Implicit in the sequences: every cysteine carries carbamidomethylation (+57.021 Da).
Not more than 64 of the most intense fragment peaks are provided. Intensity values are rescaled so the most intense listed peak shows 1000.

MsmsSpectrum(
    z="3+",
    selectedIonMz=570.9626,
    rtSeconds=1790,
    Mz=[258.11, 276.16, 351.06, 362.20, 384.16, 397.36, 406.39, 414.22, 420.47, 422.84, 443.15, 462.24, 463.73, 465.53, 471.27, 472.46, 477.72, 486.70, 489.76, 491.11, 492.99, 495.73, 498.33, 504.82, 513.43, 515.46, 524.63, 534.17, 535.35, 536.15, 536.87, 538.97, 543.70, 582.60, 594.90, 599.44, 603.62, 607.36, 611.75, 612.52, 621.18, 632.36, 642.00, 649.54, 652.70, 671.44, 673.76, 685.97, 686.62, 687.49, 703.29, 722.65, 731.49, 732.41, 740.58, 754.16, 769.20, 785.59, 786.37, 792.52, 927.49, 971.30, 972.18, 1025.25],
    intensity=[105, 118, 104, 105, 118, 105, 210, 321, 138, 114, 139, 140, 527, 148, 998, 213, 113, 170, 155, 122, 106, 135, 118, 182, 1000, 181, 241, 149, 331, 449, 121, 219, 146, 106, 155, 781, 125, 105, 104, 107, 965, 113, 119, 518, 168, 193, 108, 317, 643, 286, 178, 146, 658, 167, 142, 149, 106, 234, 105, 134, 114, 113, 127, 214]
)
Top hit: GKHAAFQADVSQGPAAR (0.99)
Mass error: +3.6 ppm
From protein: (3R)-3-hydroxyacyl-CoA dehydrogenase (Hsd17b8, P50171)
Protein positions: 65-81
Protein's organism: Mus musculus
Precursor neutral mass: 1709.866 Da
Marked peaks: 414.22 y4; 471.27 y5; 599.44 y6; 785.59 y8; 971.30 y10; 740.58 b7; 406.39 b8++; 463.73 b9++; 513.43 b10++; 621.18 b12++; 649.54 b13++; 769.20 b16++; 472.46 y5 isotope

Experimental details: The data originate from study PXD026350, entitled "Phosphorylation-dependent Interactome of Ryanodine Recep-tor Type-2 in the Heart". Material from Mus musculus was analysed. The study maps proteins that bind the cardiac ryanodine receptor RyR2 in mouse ventricles and asks how phosphorylation at serine 2814 changes these interactions. Wild-type ventricular lysates were pulled down with anti-RyR2 antibody, IgG isotype control or beads only. Parallel anti-RyR2 pull-downs were done from wild-type, S2814A (non-phosphorylatable) and S2814D (phosphomimetic) knock-in mice. Sample conditions: material: heart ventricle lysate. Enzymatic digestion was performed using trypsin. MS2 spectra: CID, acquired on LTQ Orbitrap Discovery. Fragment tolerance: 0.5 m/z.